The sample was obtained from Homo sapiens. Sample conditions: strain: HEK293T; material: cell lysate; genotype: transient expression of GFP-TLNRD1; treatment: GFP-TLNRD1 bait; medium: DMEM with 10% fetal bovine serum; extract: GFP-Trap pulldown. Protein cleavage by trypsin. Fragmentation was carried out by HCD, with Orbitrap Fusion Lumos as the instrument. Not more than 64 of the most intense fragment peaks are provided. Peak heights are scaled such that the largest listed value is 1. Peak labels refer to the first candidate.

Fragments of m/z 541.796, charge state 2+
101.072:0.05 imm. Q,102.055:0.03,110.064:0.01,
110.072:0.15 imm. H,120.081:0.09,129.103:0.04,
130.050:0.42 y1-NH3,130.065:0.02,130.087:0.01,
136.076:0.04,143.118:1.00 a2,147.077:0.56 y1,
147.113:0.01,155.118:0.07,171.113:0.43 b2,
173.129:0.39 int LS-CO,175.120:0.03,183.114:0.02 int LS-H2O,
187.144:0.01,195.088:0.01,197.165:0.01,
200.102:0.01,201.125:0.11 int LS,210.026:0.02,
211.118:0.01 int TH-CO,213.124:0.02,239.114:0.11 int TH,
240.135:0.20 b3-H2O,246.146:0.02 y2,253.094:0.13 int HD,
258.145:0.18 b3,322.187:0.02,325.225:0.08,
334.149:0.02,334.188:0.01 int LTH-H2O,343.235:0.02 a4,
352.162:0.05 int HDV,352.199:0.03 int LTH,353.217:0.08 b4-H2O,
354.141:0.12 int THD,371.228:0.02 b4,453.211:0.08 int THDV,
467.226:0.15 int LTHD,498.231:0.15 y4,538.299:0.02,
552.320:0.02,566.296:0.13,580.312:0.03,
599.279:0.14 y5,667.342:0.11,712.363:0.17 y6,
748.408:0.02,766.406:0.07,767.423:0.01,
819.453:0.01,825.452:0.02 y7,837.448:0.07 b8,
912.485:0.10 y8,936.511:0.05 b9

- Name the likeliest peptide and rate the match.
  * GLSILTHDVQ [confident]

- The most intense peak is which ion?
  Ion: a2. m/z: 143.118. Corresponds to the first 2 residues (GL), charge 1+, minus CO.